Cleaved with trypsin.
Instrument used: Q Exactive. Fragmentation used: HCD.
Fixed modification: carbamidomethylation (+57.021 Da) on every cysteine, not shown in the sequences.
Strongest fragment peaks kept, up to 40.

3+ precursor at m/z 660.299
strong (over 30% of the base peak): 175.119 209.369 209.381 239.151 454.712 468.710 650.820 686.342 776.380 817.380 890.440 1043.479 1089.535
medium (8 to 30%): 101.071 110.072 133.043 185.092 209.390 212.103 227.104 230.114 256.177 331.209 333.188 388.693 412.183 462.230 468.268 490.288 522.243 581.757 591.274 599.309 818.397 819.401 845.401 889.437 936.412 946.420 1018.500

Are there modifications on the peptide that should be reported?
No.

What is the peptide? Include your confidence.
VRPHGGGDCPEMSMHGVR - 0.99

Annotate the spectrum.
b8+: 776.380
y6+: 686.342
y7+: 817.380
y9+: 1043.479
b2-NH3+: 239.151
b9++: 468.710
y1+: 175.119
b8++: 388.693
y9++: 522.243
internal PE: 227.104
y4+: 468.268
y8+: 946.420
b9+: 936.412
b2+: 256.177
y3+: 331.209
b11++: 581.757
imm H: 110.072
y5+: 599.309
imm C(cam): 133.043
b4+: 490.288

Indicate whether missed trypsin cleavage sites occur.
Missed sites: 0.